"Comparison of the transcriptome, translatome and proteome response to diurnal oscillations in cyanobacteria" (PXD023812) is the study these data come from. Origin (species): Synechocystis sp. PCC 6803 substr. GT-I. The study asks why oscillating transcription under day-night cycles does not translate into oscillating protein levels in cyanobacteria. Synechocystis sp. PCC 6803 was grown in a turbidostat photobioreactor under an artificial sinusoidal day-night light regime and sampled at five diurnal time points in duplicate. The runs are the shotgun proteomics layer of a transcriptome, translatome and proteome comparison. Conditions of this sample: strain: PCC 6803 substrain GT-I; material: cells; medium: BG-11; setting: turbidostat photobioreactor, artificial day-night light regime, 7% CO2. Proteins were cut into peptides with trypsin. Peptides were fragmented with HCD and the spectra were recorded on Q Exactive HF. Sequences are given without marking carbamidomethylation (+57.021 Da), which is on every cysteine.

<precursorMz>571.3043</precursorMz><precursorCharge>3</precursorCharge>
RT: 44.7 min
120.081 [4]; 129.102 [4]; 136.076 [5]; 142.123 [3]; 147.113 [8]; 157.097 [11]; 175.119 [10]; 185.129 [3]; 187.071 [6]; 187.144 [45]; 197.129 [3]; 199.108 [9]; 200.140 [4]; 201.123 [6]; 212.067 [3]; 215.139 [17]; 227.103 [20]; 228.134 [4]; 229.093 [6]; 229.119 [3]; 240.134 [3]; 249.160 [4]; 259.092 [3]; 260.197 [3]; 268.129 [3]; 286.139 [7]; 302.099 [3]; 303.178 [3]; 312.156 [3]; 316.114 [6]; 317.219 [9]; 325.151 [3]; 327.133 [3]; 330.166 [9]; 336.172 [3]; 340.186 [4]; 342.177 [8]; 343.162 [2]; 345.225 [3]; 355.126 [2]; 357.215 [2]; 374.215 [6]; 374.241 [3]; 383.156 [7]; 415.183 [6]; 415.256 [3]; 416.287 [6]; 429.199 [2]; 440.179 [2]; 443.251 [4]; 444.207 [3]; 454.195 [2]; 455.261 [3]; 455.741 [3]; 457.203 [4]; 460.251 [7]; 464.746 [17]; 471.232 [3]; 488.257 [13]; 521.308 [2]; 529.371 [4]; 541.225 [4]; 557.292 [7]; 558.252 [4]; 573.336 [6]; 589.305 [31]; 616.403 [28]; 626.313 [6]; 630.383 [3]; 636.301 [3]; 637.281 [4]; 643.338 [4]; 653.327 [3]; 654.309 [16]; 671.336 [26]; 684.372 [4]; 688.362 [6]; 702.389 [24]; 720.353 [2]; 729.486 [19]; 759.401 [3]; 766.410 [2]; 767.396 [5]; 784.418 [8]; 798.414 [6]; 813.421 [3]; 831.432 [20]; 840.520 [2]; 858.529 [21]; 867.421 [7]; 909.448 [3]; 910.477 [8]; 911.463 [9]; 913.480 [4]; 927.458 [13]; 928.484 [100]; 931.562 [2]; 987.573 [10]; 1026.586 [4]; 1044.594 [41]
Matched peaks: 175.119 is y1 +R | 303.178 is y2 +Q | 374.215 is y3 +A | 488.257 is y4 +N | 589.305 is y5 +T | 702.389 is y6 +L | 831.432 is y7 +E | 928.484 is y8 +P | 464.746 is y8++ | 215.139 is b2 +IT | 330.166 is b3 +D | 443.251 is b4 +L | 557.292 is b5 +N | 671.336 is b6 +N | 784.418 is b7 +L | 471.232 is y4-NH3 | 684.372 is y6-H2O | 813.421 is y7-H2O | 910.477 is y8-H2O | 911.463 is y8-NH3 | 455.741 is y8-H2O++ | 197.129 is b2-H2O | 312.156 is b3-H2O | 653.327 is b6-H2O | 654.309 is b6-NH3 | 766.410 is b7-H2O | 767.396 is b7-NH3 | 187.144 is a2 | 415.256 is a4 | 643.338 is a6 | 199.108 is PE-CO internal | 200.140 is LN-CO internal | 201.123 is DL-CO internal | 227.103 is PE internal | 228.134 is LN internal | 229.093 is NN internal | 229.119 is DL internal | 340.186 is LPE internal | 342.177 is LNN internal | 343.162 is DLN internal | 444.207 is TDLN internal | 455.261 is LNNL internal | 457.203 is DLNN internal | 626.313 is PELTNA internal
Peptide call: ITDLNNLPELTNAQR
Match probability: 0.99
Competing matches: none close
Molecular formula: C72H122N22O26 | Theoretical neutral mass: 1710.8901 Da | Error: +0.6 ppm | Cleavages seen: 13 of 14 | Protein match: Sll1785 protein (sll1785, P73600) | Residues: 192-206 | Species: Synechocystis sp. | Stretches of unproven order: I1-T2